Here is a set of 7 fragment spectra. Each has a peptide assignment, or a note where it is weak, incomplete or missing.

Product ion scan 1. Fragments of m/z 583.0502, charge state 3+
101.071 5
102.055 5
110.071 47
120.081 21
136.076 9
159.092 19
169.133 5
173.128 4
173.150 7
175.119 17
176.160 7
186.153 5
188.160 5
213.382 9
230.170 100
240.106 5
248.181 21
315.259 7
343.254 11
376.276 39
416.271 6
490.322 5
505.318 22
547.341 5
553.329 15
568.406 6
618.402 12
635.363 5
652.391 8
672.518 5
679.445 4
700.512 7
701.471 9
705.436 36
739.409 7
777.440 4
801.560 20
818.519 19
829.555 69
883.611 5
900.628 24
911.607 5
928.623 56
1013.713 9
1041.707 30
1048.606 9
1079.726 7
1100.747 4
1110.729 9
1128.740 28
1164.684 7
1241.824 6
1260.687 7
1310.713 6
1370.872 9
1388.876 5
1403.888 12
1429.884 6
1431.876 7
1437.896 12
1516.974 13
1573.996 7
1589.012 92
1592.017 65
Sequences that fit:
* (tmt)-LK(tmt)EVISLEK(tmt) isolated at M+1	0.99
Molecular formula: C72[13C]12H147N14[15N]3O21
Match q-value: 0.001
Neutral mass: 1746.129 Da (M+1 peak)
Peak annotations:
376.276,y1
505.318,y2
618.402,y3
705.436,y4
818.519,y5
1403.888,y8
343.254,b1
700.512,b2
829.555,b3
928.623,b4
1041.707,b5
1128.740,b6
1241.824,b7
1370.872,b8
1110.729,b6-H2O
315.259,a1
672.518,a2
801.560,a3
900.628,a4
1013.713,a5
1100.747,a6
102.055,imm E
230.170,tag ion

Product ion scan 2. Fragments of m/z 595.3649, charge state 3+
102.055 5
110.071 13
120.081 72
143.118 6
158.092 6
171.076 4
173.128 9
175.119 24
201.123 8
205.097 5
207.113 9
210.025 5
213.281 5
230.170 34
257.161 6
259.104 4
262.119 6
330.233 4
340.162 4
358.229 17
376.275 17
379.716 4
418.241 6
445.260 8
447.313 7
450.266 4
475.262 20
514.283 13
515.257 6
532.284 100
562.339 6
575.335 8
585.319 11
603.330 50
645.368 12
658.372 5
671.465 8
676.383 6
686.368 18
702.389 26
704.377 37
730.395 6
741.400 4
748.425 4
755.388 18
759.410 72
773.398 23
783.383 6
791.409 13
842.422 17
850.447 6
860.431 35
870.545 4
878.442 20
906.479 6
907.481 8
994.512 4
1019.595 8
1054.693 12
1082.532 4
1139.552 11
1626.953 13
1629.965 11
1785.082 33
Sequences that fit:
* (tmt)-QLSGN(deam)NIRPVVK(tmt)	0.45
Neutral mass: 1783.073 Da
Peak annotations:
376.275,y1
671.465,y4
1054.693,y7
358.229,b1
730.395,b5
330.233,a1
230.170,tag ion

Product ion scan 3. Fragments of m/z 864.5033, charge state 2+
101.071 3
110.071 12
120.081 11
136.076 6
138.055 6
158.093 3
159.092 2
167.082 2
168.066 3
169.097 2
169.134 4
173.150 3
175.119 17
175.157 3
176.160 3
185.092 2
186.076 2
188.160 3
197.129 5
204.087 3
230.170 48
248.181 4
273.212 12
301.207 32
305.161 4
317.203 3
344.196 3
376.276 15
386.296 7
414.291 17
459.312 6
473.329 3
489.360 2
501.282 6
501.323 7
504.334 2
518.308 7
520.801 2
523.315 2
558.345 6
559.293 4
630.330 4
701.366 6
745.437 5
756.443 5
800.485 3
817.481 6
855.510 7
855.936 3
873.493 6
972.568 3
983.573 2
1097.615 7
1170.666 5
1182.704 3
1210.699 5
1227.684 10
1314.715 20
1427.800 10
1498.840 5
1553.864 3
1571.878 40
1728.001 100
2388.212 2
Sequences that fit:
* (tmt)-AISGPTVQGGLPVFR	0.99
Molecular formula: C76[13C]4H131N20[15N]O21
Error: -0.7 ppm
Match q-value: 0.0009
Neutral mass: 1726.992 Da
Specificity: one end was not made by the enzyme
Peak annotations:
175.119,y1
518.308,y4
745.437,y7
873.493,y8
972.568,y9
1170.666,y11
1227.684,y12
1314.715,y13
1427.800,y14
301.207,b1
414.291,b2
501.323,b3
558.345,b4
756.443,b6
855.510,b7
983.573,b8
1097.615,b10
1210.699,b11
158.093,y1-NH3
305.161,y2-NH3
501.282,y4-NH3
273.212,a1
386.296,a2
473.329,a3
1182.704,a11
1728.001,prec
169.134,PV-CO internal
197.129,PV internal
344.196,PVF internal
101.071,imm Q
120.081,imm F
230.170,tag ion

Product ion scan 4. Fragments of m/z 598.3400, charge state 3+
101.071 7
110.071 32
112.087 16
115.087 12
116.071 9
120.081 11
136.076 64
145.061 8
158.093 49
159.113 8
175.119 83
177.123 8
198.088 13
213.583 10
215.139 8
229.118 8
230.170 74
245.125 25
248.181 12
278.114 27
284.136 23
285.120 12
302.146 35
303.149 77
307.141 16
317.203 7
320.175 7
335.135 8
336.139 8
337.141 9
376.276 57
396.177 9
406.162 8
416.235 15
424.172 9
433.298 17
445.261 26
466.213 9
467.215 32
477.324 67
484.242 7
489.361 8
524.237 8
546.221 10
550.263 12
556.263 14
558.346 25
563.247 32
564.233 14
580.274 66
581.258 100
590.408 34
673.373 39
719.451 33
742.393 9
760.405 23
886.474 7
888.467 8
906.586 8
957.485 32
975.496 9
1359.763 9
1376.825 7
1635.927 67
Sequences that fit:
* (tmt)-SQLN(deam)SQSVEITK(tmt)	0.99
Molecular formula: C71[13C]8H135N17[15N]2O27
Error: -0.1 ppm
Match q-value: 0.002
Neutral mass: 1791.998 Da
Peak annotations:
376.276,y1
477.324,y2
590.408,y3
719.451,y4
317.203,b1
445.261,b2
558.346,b3
673.373,b4
760.405,b5
888.467,b6
975.496,b7
742.393,b5-H2O
957.485,b7-H2O
101.071,imm Q
230.170,tag ion

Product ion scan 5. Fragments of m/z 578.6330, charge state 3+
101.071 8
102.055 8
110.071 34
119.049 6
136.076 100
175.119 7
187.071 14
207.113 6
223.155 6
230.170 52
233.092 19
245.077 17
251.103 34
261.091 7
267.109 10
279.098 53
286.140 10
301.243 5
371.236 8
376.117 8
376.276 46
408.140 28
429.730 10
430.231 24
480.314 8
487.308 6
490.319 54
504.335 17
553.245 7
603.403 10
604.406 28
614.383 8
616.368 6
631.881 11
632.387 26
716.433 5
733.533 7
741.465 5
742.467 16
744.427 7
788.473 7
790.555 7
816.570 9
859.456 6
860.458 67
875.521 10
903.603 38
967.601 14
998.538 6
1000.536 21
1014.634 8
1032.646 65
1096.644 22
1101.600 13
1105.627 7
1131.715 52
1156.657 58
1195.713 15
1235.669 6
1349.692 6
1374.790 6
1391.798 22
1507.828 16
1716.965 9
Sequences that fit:
* YDEMVESM(ox)K(tmt)K(tmt)	0.99
Molecular formula: C69[13C]8H126N14[15N]2O24S2
Error: -0.6 ppm
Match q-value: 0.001
Neutral mass: 1732.877 Da
Peak annotations:
376.276,y1
733.533,y2
967.601,y4
1096.644,y5
1195.713,y6
279.098,b2
408.140,b3
816.570,y3-CH4SO
903.603,y4-CH4SO
1032.646,y5-CH4SO
1131.715,y6-CH4SO
1391.798,y8-CH4SO
261.091,b2-H2O
251.103,a2
376.117,DEM internal
102.055,imm E
136.076,imm Y
230.170,tag ion

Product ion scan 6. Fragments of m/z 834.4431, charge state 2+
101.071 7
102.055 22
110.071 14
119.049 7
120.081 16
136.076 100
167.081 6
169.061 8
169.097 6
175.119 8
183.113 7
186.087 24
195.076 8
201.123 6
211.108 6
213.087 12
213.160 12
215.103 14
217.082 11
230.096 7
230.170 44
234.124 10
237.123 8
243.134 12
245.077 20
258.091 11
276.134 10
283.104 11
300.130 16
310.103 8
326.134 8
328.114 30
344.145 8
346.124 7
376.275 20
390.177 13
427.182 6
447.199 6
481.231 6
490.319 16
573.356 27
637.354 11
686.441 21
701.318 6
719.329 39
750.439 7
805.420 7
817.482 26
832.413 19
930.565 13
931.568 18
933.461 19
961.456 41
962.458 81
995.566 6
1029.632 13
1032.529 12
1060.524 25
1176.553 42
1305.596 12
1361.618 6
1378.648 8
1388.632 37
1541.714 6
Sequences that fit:
* GQNFQVLMIM(ox)NK(tmt)	0.90
Molecular formula: C70[13C]4H123N18[15N]O20S2
Error: -1.3 ppm
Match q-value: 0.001
Neutral mass: 1666.872 Da
Peak annotations:
376.275,y1
490.319,y2
637.354,y3
750.439,y4
186.087,b2
300.130,b3
447.199,b4
573.356,y3-CH4SO
686.441,y4-CH4SO
817.482,y5-CH4SO
930.565,y6-CH4SO
1029.632,y7-CH4SO
169.061,b2-NH3
283.104,b3-NH3
101.071,imm Q
120.081,imm F
230.170,tag ion

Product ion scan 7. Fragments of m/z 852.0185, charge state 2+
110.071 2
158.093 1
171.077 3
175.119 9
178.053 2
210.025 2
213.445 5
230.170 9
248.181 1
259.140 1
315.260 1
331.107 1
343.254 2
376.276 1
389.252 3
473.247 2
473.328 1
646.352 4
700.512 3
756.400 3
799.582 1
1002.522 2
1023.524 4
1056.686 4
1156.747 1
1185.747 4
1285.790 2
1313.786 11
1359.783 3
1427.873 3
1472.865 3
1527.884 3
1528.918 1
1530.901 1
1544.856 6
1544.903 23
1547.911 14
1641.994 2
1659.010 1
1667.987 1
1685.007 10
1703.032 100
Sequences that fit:
* (tmt)-LK(tmt)VQEQELTR isolated at M+1	0.99
Molecular formula: C69[13C]8H134N18[15N]2O22
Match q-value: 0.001
Neutral mass: 1702.022 Da (M+1 peak)
Peak annotations:
175.119,y1
389.252,y3
646.352,y5
1002.522,y8
1359.783,y9
343.254,b1
700.512,b2
799.582,b3
1056.686,b5
1313.786,b7
158.093,y1-NH3
259.140,y2-NH3
315.260,a1
1285.790,a7
230.170,tag ion

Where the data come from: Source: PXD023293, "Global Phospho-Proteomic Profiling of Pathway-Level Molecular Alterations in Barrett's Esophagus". Species of origin: Homo sapiens. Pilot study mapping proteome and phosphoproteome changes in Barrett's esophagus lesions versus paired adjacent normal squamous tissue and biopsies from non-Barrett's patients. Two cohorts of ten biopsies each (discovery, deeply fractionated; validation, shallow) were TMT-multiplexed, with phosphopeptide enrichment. The sample was digested using trypsin. The mass spectrometer used for acquisition was Q Exactive HF-X. Processing: isotope clusters collapsed and converted to charge 1; other peaks left as measured.